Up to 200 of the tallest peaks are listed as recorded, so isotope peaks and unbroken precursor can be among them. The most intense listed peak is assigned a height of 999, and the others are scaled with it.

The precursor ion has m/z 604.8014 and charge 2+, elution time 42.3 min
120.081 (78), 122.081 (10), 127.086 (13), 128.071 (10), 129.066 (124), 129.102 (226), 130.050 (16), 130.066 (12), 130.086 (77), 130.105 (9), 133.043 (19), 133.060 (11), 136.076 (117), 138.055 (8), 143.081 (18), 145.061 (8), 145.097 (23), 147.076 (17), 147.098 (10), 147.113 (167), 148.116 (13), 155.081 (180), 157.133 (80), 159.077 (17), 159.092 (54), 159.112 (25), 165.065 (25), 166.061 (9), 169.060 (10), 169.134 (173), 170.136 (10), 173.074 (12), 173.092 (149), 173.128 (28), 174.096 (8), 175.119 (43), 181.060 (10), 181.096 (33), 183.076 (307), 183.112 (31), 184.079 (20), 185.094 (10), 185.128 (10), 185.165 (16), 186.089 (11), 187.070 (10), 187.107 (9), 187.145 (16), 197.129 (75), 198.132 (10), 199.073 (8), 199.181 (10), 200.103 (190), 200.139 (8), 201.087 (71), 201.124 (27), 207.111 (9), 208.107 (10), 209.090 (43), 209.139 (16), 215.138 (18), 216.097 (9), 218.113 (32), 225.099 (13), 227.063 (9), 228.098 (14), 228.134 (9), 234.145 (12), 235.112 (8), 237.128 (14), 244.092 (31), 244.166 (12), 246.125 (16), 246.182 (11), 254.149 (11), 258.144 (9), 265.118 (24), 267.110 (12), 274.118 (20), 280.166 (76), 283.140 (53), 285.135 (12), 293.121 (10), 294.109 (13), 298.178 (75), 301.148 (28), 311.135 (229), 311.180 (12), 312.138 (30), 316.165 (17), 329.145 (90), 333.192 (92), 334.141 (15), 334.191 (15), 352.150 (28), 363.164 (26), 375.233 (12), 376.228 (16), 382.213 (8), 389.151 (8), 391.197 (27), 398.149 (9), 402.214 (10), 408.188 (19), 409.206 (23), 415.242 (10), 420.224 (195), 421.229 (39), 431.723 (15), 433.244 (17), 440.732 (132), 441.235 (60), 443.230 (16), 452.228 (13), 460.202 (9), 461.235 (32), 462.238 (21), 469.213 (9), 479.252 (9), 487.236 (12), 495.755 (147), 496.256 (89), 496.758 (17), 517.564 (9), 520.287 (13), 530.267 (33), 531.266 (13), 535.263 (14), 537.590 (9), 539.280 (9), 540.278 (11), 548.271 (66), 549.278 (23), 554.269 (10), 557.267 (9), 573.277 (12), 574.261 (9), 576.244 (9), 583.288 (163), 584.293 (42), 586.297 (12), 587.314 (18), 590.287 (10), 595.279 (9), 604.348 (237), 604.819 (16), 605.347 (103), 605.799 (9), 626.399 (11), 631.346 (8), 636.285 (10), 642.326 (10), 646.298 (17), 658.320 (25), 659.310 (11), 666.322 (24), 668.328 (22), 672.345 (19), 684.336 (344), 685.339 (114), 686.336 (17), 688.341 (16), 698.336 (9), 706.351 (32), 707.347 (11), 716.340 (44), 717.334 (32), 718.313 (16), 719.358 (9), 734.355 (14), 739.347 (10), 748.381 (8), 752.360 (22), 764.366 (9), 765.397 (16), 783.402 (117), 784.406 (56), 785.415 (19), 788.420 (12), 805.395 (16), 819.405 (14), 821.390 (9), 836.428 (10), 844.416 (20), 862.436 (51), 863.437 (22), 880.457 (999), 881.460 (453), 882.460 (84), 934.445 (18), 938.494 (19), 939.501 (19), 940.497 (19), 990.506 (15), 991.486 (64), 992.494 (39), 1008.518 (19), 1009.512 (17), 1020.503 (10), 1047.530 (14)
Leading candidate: EAQPVTYSWK [0.99]
Formula: C56H81N13O17
Precursor error: +0.8 ppm
Matched intensity: 68%
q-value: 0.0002
Source protein: Ig-like domain-containing protein (A0A8C4HRT4)
Position in protein: 148-157
Peaks accounted for:
129.102  y1-18
130.086  y1-17
136.076  Imm-Y
147.113  y1
148.116  y1 isotope
159.092  Imm-W
169.134  internal PV-28
170.136  internal PV-28 isotope
173.092  a2
173.128  internal VT-28
174.096  a2 isotope
183.076  b2-18
183.112  internal VT-18
184.079  b2-18 isotope
197.129  internal PV
198.132  internal PV isotope
200.103  internal AQ
201.087  b2
201.124  internal VT
246.125  internal SW-28
265.118  internal TY
274.118  internal SW
280.166  internal PVT-18
298.178  internal PVT
301.148  a3
311.135  b3-18
312.138  b3-18 isotope
316.165  y2-17
329.145  b3
333.192  y2
334.141  internal TYS-18
352.150  internal TYS
402.214  y3-18
408.188  b4-18
420.224  y3
421.229  y3 isotope
431.723  y7-18^2
440.732  y7^2
441.235  y7^2 isotope
495.755  y8-18^2
496.256  y8-18^2 isotope
496.758  y8-18^2 2nd isotope
540.278  y9^2
548.271  internal PVTYS
549.278  internal PVTYS isotope
583.288  y4
584.293  y4 isotope
666.322  y5-18
684.336  y5
685.339  y5 isotope
734.355  internal PVTYSW
765.397  y6-18
783.402  y6
784.406  y6 isotope
785.415  y6 2nd isotope
880.457  y7
881.460  y7 isotope
882.460  y7 2nd isotope
990.506  y8-18
991.486  y8-17
992.494  y8-17 isotope
1008.518  y8

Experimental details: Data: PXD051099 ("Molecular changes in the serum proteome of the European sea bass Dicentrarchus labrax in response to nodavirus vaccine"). The sample originates from Dicentrarchus labrax. Conditions of this sample: material: blood serum. The digest was prepared with trypsin. Instrument: Orbitrap Exploris 480.